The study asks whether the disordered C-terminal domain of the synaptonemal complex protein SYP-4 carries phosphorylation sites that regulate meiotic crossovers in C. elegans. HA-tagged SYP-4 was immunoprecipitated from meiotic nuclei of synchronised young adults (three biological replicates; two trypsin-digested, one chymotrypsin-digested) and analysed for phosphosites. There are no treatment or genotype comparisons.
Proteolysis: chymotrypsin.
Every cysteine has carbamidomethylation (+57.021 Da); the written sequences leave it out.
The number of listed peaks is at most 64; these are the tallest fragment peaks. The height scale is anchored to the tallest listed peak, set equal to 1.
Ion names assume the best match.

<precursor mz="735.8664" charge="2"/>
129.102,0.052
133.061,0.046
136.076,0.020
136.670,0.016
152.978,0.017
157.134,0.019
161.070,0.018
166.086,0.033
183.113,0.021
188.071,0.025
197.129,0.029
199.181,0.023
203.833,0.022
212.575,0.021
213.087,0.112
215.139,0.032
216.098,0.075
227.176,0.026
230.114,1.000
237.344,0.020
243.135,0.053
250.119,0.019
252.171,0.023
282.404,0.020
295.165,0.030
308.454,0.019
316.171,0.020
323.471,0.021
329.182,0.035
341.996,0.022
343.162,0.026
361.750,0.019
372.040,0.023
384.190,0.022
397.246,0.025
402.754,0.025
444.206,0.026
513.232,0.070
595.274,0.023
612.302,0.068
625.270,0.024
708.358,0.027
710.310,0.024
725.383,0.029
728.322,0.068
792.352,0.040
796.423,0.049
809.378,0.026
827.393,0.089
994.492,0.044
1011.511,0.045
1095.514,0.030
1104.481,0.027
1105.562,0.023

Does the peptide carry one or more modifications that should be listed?
No, none to report.

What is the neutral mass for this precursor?
From (m/z − 1.00728) × 2 we get 1469.718 Da.

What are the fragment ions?
133.061 (y1), 230.114 (y2), 329.182 (y3), 216.098 (b2), 384.190 (b4), 728.322 (b7), 827.393 (b8), 1011.511 (b10), 213.087 (y2-NH3), 710.310 (b7-H2O), 809.378 (b8-H2O), 994.492 (b10-NH3), 197.129 (int VP), 316.171 (int IAM), 343.162 (int NEV), 513.232 (int PATNE), 612.302 (int PATNEV)

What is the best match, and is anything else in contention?
1. TNPATNEVIAMVPN | 0.99

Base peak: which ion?
That's y2 at m/z 230.114, in other words the last 2 residues (PN), charge 1+.

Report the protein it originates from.
Probable methylmalonate-semialdehyde/malonate-semialdehyde dehydrogenase [acylating], mitochondrial (alh-8, P52713), residues 50 to 63.